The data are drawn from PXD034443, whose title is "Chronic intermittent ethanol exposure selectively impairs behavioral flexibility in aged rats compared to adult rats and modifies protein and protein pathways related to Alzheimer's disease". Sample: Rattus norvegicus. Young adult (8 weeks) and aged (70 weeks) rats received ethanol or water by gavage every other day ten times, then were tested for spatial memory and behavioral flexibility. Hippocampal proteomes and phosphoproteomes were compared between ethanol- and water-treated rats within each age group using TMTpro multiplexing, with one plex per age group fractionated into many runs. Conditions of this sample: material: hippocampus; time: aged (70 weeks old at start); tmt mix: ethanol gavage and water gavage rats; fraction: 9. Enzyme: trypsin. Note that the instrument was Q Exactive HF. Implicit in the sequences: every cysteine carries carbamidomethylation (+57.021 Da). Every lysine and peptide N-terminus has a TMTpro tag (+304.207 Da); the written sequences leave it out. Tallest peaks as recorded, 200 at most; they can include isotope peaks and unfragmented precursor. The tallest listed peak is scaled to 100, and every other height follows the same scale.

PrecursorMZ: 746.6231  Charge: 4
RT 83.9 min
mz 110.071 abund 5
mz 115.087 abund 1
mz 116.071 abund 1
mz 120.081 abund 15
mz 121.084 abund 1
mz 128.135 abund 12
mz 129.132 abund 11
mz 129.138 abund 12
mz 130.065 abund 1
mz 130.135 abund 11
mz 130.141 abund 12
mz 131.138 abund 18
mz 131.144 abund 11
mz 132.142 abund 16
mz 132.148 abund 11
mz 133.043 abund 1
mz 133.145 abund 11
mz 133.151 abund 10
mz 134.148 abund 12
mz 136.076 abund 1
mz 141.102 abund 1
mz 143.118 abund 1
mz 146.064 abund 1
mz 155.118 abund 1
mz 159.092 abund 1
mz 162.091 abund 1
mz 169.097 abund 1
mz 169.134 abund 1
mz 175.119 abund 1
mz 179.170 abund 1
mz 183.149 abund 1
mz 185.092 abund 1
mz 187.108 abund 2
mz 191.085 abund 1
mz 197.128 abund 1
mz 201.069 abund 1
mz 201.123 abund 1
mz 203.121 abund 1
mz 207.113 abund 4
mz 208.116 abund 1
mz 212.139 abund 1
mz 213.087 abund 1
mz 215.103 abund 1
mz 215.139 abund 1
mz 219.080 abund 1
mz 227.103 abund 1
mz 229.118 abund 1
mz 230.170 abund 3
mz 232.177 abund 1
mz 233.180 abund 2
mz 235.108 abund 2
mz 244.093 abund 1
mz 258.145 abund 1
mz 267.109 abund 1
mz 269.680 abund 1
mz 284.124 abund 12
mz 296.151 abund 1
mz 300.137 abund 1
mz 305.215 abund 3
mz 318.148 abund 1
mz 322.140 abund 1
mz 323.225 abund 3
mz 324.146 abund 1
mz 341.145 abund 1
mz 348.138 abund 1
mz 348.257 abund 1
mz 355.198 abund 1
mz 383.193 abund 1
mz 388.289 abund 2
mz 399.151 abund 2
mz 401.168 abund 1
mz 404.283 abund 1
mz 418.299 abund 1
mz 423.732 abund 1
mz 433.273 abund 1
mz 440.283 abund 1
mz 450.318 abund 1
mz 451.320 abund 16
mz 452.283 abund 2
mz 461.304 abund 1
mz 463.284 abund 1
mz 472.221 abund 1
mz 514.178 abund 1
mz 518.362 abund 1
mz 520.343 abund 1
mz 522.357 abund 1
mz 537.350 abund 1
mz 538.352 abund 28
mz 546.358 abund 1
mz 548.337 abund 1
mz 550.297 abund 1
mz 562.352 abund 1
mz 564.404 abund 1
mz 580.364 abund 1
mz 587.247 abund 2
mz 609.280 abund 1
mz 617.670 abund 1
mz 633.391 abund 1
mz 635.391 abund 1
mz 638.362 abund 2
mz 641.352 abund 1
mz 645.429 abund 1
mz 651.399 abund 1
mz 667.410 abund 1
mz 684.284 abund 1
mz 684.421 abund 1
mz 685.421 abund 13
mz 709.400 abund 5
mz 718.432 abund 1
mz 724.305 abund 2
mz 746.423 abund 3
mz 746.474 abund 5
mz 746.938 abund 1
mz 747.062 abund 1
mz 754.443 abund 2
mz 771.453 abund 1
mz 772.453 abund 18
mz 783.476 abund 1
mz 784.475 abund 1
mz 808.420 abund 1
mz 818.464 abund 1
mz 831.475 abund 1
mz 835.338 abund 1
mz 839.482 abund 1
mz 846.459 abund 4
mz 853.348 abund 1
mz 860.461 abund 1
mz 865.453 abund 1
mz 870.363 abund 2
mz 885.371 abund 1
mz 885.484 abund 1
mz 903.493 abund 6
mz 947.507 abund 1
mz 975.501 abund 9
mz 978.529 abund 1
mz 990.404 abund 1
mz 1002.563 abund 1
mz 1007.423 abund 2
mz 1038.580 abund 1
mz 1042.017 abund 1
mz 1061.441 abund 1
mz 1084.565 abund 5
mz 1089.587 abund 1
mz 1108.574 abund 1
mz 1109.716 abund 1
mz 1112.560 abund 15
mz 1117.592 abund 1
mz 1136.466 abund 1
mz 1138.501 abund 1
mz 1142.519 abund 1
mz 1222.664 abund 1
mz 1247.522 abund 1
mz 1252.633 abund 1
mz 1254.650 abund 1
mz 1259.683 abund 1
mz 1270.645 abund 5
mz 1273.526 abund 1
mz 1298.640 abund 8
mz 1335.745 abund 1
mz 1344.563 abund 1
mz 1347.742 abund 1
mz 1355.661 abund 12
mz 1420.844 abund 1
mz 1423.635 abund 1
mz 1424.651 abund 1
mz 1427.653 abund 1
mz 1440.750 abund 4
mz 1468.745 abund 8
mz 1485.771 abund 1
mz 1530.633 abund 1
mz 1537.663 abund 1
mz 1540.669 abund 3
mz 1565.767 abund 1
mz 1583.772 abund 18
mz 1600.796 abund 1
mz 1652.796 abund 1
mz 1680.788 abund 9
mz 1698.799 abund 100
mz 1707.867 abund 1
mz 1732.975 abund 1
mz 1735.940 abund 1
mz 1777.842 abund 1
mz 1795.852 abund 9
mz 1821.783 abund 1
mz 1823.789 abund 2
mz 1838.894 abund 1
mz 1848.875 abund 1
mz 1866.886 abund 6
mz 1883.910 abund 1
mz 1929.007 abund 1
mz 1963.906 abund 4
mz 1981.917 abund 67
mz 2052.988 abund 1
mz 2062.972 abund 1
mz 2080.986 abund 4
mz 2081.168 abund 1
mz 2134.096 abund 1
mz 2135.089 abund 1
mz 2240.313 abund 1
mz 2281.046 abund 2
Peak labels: 110.071 Imm-H, 120.081 Imm-F, 121.084 Imm-F iso1, 128.135 reporter, 129.132 reporter, 129.138 reporter, 130.135 reporter, 130.141 reporter, 131.138 reporter, 131.144 reporter, 132.142 reporter, 132.148 reporter, 133.145 reporter, 133.151 reporter, 134.148 reporter, 141.102 PA-CO internal, 159.092 Imm-W, 169.097 PA internal, 185.092 DP-CO internal, 187.108 DV-CO internal, 191.085 MS-CO internal, 201.069 MS-H2O internal, 201.123 LD-CO internal, 207.113 SF-CO internal, 208.116 SF-CO internal iso1, 213.087 DP internal, 215.103 DV internal, 219.080 MS internal, 229.118 LD internal, 235.108 SF internal, 267.109 HE internal, 269.680 y2++, 284.124 DPA internal, 296.151 HW-CO internal, 300.137 VMS-H2O internal, 305.215 cleaved tag, 318.148 VMS internal, 322.140 SFS internal, 324.146 HW internal, 383.193 PADV internal, 399.151 DDPA internal, 401.168 GLDD internal, 423.732 b4++, 451.320 y1, 452.283 b1, 472.221 WGLD internal, 520.343 y2-H2O, 538.352 y2, 550.297 y7-H2O++, 638.362 b2, 667.410 y3-H2O, 685.421 y3, 709.400 b3, 754.443 y4-H2O, 772.453 y4, 818.464 a4, 846.459 b4, 885.484 y5-H2O, 903.493 y5, 947.507 a5, 975.501 b5, 1002.563 y6, 1084.565 a6, 1112.560 b6, 1117.592 y7, 1270.645 a7, 1298.640 b7, 1355.661 b8, 1440.750 a9, 1468.745 b9, 1565.767 b10-H2O, 1583.772 b10, 1680.788 b11-H2O, 1698.799 b11, 1777.842 b12-H2O, 1795.852 b12, 1838.894 a13, 1848.875 b13-H2O, 1866.886 b13, 1963.906 b14-H2O, 1981.917 b14, 2052.988 a15, 2062.972 b15-H2O, 2080.986 b15, 2281.046 b17-H2O
Top candidate: FWAHEHWGLDDPADVMSFSK, probability 99%
Modifications: only the fixed ones | Theoretical neutral mass: 2982.4620 Da | Error: +0.4 ppm | Organism: Rattus norvegicus | Precursor neutral mass: 2982.463 Da